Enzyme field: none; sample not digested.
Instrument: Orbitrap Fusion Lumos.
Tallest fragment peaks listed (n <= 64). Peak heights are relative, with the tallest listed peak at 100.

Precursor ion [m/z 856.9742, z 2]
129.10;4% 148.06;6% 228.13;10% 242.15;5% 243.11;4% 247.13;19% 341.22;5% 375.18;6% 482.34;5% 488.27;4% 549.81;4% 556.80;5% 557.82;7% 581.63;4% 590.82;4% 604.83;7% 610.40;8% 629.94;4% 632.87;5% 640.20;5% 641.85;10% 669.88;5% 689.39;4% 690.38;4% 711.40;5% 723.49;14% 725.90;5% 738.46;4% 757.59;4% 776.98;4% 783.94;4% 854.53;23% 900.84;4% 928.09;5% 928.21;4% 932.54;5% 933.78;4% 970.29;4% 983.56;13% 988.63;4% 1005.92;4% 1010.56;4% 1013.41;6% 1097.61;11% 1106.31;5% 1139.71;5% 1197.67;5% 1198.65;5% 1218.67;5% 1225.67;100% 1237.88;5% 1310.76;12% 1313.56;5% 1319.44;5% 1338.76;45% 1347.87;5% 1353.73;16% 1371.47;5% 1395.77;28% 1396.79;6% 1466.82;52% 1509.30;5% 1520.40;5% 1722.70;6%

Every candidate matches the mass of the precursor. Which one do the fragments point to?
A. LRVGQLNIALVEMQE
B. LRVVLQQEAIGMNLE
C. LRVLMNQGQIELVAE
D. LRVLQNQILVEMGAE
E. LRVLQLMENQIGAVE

(E)
A count of matched b and y ions gives 1 for A, 4 for B, 4 for C, 3 for D and 15 for E.

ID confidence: 99%
Fragment annotation: 148.06 is y1 | 228.13 is GAV internal | 242.15 is LQ internal | 243.11 is NQ internal | 247.13 is y2 | 341.22 is VLQ internal | 375.18 is y4 | 482.34 is b4 | 488.27 is y5 | 604.83 is b10-17^2 | 610.40 is b5 | 669.88 is b11^2 | 689.39 is b12-18^2 | 723.49 is b6 | 854.53 is b7 | 983.56 is b8 | 1097.61 is b9 | 1197.67 is a10 | 1225.67 is b10 | 1310.76 is a11 | 1338.76 is b11 | 1395.77 is b12 | 1466.82 is b13